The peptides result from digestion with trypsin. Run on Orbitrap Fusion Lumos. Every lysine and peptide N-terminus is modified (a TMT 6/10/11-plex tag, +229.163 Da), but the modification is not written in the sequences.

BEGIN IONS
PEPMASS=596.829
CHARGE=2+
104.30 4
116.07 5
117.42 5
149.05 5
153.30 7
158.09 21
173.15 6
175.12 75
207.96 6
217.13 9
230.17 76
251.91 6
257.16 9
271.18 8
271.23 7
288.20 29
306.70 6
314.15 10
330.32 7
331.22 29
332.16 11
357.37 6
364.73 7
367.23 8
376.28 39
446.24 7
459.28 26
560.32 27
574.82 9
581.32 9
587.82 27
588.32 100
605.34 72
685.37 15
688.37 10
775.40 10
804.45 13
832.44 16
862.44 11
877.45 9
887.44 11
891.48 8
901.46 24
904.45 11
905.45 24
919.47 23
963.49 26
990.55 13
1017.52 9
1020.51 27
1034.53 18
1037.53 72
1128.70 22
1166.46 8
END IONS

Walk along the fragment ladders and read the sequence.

With m/z 596.829 and charge 2+, the precursor has a neutral mass of 1191.643 Da.

y series, read from the C-terminus, starting from water plus a proton (19.018):
y1 175.12: +156.10 = R
y? 605.34: +430.22 = unidentified residues
y? 862.44: +257.10 = a gap that fits A + W, or E + Q (order open)
Delta mass, final y ion to intact peptide (MH+): 330.21 = T with the terminal +229.16

b series (read from the N-terminus; start 1.007, a proton):
b1 331.22: +330.21 = T with the terminal +229.16
b2 459.28: +128.06 = Q
b3 588.32: +129.04 = E
b4 685.37: +97.05 = P
b5 832.44: +147.07 = F
b6 919.47: +87.03 = S
From the last b ion to the whole peptide (MH+ - H2O): 255.17 = a gap that fits R + V (order open)

From b 919.47, y 175.12 and the neutral mass: 99.07 = V

Assigned peptide TQEPFSVR, theoretical mass 1191.645 Da.

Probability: 99%
Peak identities:
158.09  y1-NH3
175.12  y1
230.17  tag ion
257.16  y2-NH3
314.15  int PFS-H2O
331.22  b1
332.16  int PFS
459.28  b2
560.32  a3
587.82  parent-H2O²⁺
588.32  b3
605.34  y5
685.37  b4
804.45  a5
832.44  b5
862.44  y7
891.48  a6
901.46  b6-H2O
919.47  b6